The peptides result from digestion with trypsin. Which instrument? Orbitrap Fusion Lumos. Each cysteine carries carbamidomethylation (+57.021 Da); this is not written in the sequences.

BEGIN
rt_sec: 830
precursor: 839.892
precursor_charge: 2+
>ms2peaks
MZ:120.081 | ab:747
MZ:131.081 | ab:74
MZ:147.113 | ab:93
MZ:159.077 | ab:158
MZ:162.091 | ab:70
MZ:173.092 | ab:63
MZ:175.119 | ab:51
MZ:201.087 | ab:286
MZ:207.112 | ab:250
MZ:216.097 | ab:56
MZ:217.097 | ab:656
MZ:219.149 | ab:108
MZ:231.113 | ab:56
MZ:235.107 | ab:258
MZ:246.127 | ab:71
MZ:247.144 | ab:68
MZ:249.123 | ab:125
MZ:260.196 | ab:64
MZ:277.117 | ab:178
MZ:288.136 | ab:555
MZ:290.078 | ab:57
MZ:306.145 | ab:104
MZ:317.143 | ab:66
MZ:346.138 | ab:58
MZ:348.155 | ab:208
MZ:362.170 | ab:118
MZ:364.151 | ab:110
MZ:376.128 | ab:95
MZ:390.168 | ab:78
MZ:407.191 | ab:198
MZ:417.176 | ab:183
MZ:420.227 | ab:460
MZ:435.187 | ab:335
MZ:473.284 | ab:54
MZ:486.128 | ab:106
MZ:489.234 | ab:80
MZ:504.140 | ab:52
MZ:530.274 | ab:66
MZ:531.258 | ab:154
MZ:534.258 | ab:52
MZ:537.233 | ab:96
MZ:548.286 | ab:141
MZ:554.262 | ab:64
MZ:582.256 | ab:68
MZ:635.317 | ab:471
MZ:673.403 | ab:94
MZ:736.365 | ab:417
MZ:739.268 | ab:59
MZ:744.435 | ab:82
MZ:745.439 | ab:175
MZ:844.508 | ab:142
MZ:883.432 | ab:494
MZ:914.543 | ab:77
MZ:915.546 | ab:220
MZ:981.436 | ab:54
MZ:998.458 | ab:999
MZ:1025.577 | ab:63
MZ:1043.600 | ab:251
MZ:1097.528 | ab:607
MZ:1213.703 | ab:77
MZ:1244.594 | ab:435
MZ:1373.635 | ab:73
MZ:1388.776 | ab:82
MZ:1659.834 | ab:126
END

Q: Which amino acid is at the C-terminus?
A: Lysine, written K.

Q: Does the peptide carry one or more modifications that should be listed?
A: No reportable modification.

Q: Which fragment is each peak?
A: y1+ +K at 147.113, y2+ +L at 260.196, y3+ +C at 420.227, y4+ +Q at 548.286, y5+ +S at 635.317, y6+ +T at 736.365, y7+ +F at 883.432, y8+ +D at 998.458, y9+ +V at 1097.528, y10+ +F at 1244.594, y11+ +E at 1373.635, b2+ +FS at 235.107, b3+ +A at 306.145, b4+ +E at 435.187, b5+ +F at 582.256, y4-H2O+ at 530.274, y4-NH3+ at 531.258, y8-NH3+ at 981.436, b2-H2O+ at 217.097, b3-H2O+ at 288.136, b4-H2O+ at 417.176, a2+ at 207.112, a4+ at 407.191, a5+ at 554.262, internal SA-CO at 131.081, internal SA at 159.077, internal AE-CO at 173.092, internal AE at 201.087, internal SQ at 216.097, internal FV-CO at 219.149, internal FT-H2O at 231.113, internal FV at 247.144, internal FT at 249.123, internal EF at 277.117, internal TSQ at 317.143, internal DFT-H2O at 346.138, internal AEF at 348.155, internal FVD at 362.170, internal DFT at 364.151, internal SQC at 376.128, imm F at 120.081

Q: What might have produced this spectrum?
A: FSAEFVDFTSQCLK
Estimated confidence: 0.99
Next best: none close

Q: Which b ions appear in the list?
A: b2, b3, b4 and b5.

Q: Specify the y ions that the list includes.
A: y1, y2, y3, y4, y5, y6, y7, y8, y9, y10 and y11.

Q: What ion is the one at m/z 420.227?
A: The ion at m/z 420.227 is y3+, corresponding to the last 3 residues (CLK), charge 1+.